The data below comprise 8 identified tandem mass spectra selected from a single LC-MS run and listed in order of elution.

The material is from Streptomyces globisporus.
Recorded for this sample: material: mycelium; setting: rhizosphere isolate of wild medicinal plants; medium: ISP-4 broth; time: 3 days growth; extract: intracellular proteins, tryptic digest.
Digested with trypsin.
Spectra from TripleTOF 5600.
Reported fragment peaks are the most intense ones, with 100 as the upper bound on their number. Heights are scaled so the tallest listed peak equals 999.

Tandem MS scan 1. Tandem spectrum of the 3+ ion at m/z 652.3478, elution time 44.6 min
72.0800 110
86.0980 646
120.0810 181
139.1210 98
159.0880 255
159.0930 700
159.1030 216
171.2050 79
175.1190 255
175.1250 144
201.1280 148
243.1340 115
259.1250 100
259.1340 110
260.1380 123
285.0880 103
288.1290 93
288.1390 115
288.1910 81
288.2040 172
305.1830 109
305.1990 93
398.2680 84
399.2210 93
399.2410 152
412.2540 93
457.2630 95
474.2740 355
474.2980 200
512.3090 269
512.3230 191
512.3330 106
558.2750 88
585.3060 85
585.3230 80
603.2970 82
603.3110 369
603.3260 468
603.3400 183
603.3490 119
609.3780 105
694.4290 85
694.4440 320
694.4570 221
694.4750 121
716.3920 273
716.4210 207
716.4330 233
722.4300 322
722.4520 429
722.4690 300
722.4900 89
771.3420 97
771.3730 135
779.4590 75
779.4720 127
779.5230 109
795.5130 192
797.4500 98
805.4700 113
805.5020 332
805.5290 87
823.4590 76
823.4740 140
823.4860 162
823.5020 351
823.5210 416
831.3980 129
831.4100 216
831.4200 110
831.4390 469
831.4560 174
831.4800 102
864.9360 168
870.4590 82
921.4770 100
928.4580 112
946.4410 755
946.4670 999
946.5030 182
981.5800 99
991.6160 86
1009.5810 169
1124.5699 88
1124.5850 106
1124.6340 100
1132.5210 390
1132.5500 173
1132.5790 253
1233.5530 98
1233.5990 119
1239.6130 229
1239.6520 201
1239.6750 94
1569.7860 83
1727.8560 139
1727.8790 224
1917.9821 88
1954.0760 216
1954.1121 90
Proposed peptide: IERLPLTWDDLEWIR
Confidence: almost certain
Calculated mass: 1954.0312 Da
Precursor mass error: -4.9 ppm
Explained intensity: 38%
Bonds covered: 14 of 14
Measured neutral mass: 1954.022 Da
Stretches of unproven order: none
Labelled peaks: immonium L/I 86.0980, immonium W 159.0930, y(1) 175.1190, b(2) 243.1340, y(2) 288.2040, b(3) 399.2410, b(7)^2 412.2540, y(3)-NH3 457.2630, y(3) 474.2740, b(4) 512.3230, y(4)-H2O 585.3060, y(4) 603.3260, b(5) 609.3780, y(5) 716.4210, b(6) 722.4520, a(7) 795.5130, b(7)-H2O 805.5020, b(7) 823.5020, y(6) 831.4390, y(14)^2 921.4770, y(7)-H2O 928.4580, y(7) 946.4670, b(8) 1009.5810, y(8) 1132.5500, y(9) 1233.5990, b(10) 1239.6520

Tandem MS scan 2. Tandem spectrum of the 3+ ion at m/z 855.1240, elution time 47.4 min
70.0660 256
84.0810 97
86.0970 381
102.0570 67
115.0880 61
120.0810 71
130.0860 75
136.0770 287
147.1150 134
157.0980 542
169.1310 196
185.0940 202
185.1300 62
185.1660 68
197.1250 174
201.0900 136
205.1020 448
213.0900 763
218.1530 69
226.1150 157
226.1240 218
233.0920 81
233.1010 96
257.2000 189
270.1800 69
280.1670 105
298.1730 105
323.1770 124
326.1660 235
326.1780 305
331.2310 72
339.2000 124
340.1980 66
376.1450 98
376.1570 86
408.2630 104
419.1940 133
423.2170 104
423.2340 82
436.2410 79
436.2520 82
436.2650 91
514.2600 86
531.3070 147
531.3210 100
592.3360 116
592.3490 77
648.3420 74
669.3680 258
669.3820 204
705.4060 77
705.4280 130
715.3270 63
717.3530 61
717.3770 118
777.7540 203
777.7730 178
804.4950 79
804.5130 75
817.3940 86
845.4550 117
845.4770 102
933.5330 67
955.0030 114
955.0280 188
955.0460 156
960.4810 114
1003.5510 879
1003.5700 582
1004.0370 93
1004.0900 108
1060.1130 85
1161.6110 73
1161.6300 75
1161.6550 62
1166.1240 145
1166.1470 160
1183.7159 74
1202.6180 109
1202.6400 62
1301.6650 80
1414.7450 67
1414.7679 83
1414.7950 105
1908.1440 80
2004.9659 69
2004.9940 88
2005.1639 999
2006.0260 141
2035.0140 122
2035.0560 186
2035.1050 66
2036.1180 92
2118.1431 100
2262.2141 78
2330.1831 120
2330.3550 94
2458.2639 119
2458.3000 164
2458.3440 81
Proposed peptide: TMPDLPPQIGVLVELDKADAELAK
Confidence: almost certain
Calculated mass: 2562.3615 Da
Precursor mass error: -4.4 ppm
Explained intensity: 26%
Bonds covered: 14 of 23
Measured neutral mass: 2562.350 Da
Stretches of unproven order: T1-M2, P3-D4, P7-V11, E14-L15, A18-D19, A20-E21
Labelled peaks: immonium P 70.0660, immonium K-NH3 84.0810, immonium L/I 86.0970, y(1)-NH3 130.0860, y(1) 147.1150, a(2) 205.1020, y(2) 218.1530, b(2) 233.0920, int IGV 270.1800, int PDL 326.1660, y(3) 331.2310, int PQI 339.2000, y(8)^2 423.2340, int LPPQ 436.2520, y(5) 531.3070, y(7) 717.3770, y(8) 845.4770, y(18)^2 955.0280, y(9) 960.4810, y(19)^2 1003.5700, y(20)^2 1060.1130, y(22)^2 1166.1470, y(11) 1202.6180, y(12) 1301.6650, y(13) 1414.7679

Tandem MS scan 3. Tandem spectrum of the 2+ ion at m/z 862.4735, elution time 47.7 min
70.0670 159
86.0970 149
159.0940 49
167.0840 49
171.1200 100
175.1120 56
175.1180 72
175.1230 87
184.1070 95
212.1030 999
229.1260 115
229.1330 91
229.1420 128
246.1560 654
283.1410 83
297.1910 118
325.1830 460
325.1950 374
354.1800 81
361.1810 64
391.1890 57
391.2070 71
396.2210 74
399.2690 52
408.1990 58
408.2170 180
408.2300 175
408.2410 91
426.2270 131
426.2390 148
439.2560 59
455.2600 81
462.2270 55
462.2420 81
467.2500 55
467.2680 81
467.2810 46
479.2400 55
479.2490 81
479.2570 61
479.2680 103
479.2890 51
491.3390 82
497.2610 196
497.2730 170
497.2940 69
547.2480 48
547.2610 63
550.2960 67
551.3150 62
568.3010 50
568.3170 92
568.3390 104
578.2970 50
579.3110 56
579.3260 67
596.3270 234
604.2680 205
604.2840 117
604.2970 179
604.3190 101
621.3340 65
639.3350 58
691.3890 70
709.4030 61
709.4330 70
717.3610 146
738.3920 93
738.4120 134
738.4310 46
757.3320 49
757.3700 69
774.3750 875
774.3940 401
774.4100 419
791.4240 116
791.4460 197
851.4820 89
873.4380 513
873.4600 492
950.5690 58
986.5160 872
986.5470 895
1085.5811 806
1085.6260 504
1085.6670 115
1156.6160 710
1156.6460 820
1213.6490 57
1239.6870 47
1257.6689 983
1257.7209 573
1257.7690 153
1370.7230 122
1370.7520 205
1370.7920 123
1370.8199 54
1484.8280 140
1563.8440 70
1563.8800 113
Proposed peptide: AAPNLTAVIVGLGWDAR
Confidence: almost certain
Calculated mass: 1722.9417 Da
Precursor mass error: -5.4 ppm
Explained intensity: 33%
Bonds covered: 15 of 16
Measured neutral mass: 1722.932 Da
Stretches of unproven order: none
Labelled peaks: immonium P 70.0670, immonium L/I 86.0970, immonium W 159.0940, y(1) 175.1180, y(2)-NH3 229.1330, y(2) 246.1560, int APN 283.1410, b(4) 354.1800, y(3) 361.1810, int APNL 396.2210, b(5) 467.2680, int PNLTA 497.2730, y(4) 547.2610, b(6)-H2O 550.2960, b(6) 568.3010, y(5) 604.2840, b(7)-H2O 621.3340, b(7) 639.3350, y(6) 717.3610, b(8) 738.4120, y(7)-NH3 757.3700, y(7) 774.3940, y(15)^2 791.4460, b(9) 851.4820, y(8) 873.4600, b(10) 950.5690, y(9) 986.5470, y(10) 1085.6260, y(11) 1156.6460, y(12)-H2O 1239.6870, y(13) 1370.7920, y(14) 1484.8280, y(15)-H2O 1563.8800

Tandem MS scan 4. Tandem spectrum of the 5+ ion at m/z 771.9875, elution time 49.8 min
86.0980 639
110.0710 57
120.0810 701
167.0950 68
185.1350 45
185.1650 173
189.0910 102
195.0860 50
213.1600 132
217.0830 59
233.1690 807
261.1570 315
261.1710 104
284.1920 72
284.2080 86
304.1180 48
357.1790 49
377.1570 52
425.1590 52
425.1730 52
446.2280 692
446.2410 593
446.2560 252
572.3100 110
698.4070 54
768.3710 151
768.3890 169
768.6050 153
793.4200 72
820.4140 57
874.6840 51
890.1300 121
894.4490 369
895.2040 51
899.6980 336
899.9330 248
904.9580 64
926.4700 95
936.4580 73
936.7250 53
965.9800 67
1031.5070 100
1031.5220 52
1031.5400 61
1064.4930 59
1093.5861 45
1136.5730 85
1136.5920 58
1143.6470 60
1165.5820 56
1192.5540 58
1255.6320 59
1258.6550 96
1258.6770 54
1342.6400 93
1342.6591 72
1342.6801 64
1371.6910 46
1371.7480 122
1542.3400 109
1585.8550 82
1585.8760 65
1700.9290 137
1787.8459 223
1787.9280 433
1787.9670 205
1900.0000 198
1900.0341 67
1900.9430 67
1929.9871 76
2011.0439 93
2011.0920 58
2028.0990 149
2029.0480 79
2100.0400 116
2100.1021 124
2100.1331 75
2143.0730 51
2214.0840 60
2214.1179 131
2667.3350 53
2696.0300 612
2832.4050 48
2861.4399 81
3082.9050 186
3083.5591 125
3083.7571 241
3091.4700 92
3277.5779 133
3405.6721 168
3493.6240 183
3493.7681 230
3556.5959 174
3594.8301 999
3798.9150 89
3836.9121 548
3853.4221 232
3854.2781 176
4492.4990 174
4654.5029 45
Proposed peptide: LFTSESVTEGHPDKIADQISDTILDALLREDPSSR
Confidence: highly likely
Calculated mass: 3854.9174 Da
Precursor mass error: -4.2 ppm
Explained intensity: 38%
Bonds covered: 13 of 34
Measured neutral mass: 3854.901 Da
Stretches of unproven order: L1-F2, E5-V7, T8-H11, P12-D17, Q18-I19, S20-D21, T22-I23, A26-D31, P32-S33, S34-R35
Labelled peaks: immonium L/I 86.0980, immonium H 110.0710, immonium F 120.0810, a(2) 233.1690, b(2) 261.1570, int DQI 357.1790, y(4) 446.2410, y(10)^2 572.3100, p-H2O^5 768.3890, y(14)^2 793.4200, y(24)^3 890.1300, y(16)^2 894.4490, y(28)^3 1031.5220, y(31)^3 1136.5730, y(32)^3 1165.5820, y(11) 1258.6550, y(12) 1371.7480, y(14) 1585.8550, y(16) 1787.9280, y(18)-H2O 2011.0439, y(18) 2029.0480, b(33) 3594.8301

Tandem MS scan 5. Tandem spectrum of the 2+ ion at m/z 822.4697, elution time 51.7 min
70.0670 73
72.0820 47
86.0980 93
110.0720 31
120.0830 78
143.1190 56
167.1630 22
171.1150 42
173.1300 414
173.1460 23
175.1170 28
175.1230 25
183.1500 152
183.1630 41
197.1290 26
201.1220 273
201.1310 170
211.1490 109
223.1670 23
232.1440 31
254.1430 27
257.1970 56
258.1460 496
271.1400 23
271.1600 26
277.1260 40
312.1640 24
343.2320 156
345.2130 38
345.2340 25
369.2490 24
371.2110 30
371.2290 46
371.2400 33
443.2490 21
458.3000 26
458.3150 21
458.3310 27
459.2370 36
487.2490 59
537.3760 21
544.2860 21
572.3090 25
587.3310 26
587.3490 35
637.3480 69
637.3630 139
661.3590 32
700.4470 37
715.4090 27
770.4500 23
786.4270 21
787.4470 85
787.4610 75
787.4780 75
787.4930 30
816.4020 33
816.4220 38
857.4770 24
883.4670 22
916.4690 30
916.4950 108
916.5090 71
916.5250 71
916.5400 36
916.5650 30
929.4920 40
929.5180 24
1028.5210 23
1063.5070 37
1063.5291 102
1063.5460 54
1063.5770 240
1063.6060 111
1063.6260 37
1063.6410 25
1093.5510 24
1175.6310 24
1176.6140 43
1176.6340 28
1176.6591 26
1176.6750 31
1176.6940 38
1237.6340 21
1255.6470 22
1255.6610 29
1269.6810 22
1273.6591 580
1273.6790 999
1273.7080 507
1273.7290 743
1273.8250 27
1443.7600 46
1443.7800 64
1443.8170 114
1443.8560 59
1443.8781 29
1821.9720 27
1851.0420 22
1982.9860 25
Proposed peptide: TVGLPLFESLEILGR
Confidence: almost certain
Calculated mass: 1642.9294 Da
Precursor mass error: -2.8 ppm
Explained intensity: 36%
Bonds covered: 12 of 14
Measured neutral mass: 1642.925 Da
Stretches of unproven order: T1-V2
Labelled peaks: immonium P 70.0670, immonium V 72.0820, immonium L/I 86.0980, immonium F 120.0830, a(2) 173.1300, y(1) 175.1170, b(2) 201.1220, y(2) 232.1440, b(3) 258.1460, a(4) 343.2320, b(4) 371.2290, int SLEI 443.2490, y(4) 458.3150, y(5) 587.3490, y(11)^2 637.3630, y(6) 700.4470, y(7)-NH3 770.4500, y(7) 787.4610, b(8) 857.4770, y(8) 916.5090, y(9) 1063.5770, y(10) 1176.6591, y(11) 1273.7080, y(13) 1443.8170

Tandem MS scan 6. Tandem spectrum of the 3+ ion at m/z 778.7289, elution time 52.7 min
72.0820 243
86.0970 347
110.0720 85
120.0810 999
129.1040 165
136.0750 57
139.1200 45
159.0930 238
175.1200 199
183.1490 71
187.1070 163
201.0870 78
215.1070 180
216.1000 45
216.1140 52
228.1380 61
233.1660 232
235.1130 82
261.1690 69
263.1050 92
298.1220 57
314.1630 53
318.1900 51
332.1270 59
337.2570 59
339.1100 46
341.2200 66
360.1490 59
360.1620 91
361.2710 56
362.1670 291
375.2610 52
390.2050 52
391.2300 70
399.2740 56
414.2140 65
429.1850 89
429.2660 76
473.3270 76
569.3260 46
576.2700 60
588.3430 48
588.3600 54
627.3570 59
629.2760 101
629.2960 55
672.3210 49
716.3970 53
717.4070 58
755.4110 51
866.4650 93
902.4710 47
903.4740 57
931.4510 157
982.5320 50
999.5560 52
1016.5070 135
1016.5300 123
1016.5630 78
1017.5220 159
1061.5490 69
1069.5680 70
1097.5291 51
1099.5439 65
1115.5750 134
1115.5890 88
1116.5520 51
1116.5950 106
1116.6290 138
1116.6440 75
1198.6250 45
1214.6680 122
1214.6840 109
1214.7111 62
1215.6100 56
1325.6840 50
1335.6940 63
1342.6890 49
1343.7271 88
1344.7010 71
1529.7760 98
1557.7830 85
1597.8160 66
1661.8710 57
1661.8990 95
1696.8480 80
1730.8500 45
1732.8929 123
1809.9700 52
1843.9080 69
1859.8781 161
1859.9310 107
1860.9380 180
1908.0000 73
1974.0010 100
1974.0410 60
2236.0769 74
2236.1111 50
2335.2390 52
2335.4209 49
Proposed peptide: VDFIEAMWQVVNWQDVAKR
Confidence: almost certain
Calculated mass: 2333.1627 Da
Precursor mass error: +0.9 ppm
Explained intensity: 39%
Bonds covered: 12 of 18
Measured neutral mass: 2333.165 Da
Stretches of unproven order: V1-F3, A6-W8, V16-K18
Labelled peaks: immonium V 72.0820, immonium L/I 86.0970, immonium F 120.0810, immonium W 159.0930, y(1) 175.1200, a(2) 187.1070, int EAM 332.1270, b(3) 362.1670, int WQV 414.2140, int NWQ 429.1850, y(4) 473.3270, y(5) 588.3430, y(6) 716.3970, y(7) 902.4710, y(8) 1016.5300, y(9) 1115.5890, y(9) isotope 1116.5950, y(10) 1214.6680, y(11)-NH3 1325.6840, y(11) 1342.6890, y(14) 1730.8500, y(15) 1859.9310, y(15) isotope 1860.9380

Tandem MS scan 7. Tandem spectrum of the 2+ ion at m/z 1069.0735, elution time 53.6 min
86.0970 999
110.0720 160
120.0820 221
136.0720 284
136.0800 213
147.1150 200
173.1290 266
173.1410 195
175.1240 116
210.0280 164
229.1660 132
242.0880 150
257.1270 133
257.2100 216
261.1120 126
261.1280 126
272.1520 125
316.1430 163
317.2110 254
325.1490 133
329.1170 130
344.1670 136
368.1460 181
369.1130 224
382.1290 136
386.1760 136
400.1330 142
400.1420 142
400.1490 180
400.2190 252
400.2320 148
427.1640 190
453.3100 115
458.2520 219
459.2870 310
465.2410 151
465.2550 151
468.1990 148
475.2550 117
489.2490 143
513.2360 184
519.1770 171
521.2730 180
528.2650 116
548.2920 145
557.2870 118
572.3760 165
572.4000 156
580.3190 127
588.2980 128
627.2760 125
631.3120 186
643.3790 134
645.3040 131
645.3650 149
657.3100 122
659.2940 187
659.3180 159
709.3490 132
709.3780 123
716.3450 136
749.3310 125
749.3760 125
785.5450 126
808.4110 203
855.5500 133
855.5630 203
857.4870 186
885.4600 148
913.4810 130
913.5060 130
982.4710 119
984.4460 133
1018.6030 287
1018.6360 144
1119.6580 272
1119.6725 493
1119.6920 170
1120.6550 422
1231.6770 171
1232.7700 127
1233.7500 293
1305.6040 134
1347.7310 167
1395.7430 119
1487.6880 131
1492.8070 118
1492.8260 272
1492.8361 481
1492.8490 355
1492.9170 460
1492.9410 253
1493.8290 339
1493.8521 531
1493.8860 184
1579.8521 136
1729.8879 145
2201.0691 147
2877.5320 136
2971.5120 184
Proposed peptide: SIDSGANPYLTYAVLLAAGLK
Confidence: highly likely
Calculated mass: 2136.1467 Da
Precursor mass error: -6.7 ppm
Explained intensity: 19%
Bonds covered: 8 of 20
Measured neutral mass: 2136.132 Da
Stretches of unproven order: S1-N7, P8-Y9, A13-L15, A17-L20
Labelled peaks: immonium L/I 86.0970, y(1) 147.1150, a(2) 173.1290, y(5) 459.2870, b(6)-H2O 513.2360, y(6) 572.3760, b(7)-H2O 627.2760, y(9) 855.5630, y(10) 1018.6360, y(11) 1119.6725, y(12) 1232.7700, y(14) 1492.8490

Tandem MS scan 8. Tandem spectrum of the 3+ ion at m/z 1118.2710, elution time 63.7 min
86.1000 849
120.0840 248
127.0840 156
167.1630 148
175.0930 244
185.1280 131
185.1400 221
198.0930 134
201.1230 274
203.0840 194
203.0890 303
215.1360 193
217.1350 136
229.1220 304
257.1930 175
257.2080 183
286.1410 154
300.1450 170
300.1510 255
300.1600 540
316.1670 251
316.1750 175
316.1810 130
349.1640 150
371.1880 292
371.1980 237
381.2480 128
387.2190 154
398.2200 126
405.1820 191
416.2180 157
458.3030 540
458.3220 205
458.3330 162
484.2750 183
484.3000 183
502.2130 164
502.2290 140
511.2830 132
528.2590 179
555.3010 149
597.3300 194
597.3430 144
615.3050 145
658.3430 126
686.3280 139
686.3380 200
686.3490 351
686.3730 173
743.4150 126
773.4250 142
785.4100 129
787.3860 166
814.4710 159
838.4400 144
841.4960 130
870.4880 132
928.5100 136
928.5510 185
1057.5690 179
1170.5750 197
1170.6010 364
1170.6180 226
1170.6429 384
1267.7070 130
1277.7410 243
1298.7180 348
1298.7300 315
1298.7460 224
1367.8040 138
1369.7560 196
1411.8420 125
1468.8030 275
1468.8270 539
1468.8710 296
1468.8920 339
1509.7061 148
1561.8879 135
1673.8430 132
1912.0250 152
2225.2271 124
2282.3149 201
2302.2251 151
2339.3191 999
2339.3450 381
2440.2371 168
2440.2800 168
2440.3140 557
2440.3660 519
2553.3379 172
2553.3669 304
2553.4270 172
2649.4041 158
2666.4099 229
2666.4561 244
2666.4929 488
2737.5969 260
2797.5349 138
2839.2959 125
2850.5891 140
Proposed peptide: AMLADIAILTGGTVISEEVGLKLENAGLDLLGR
Confidence: highly likely
Calculated mass: 3351.8323 Da
Precursor mass error: -12.3 ppm
Explained intensity: 17%
Bonds covered: 13 of 32
Measured neutral mass: 3351.791 Da
Stretches of unproven order: A1-M2, A4-D5, I8-V19, A26-D29, L30-R33
Labelled peaks: a(2) 175.0930, b(2) 203.0840, b(3) 316.1670, y(4) 458.3030, b(5) 502.2290, b(6) 615.3050, b(7) 686.3490, y(8) 814.4710, y(9) 928.5100, y(10) 1057.5690, y(11) 1170.6429, y(12) 1298.7460, y(27)^2 1369.7560, y(13) 1411.8420, y(14) 1468.8270, b(27)-H2O 2649.4041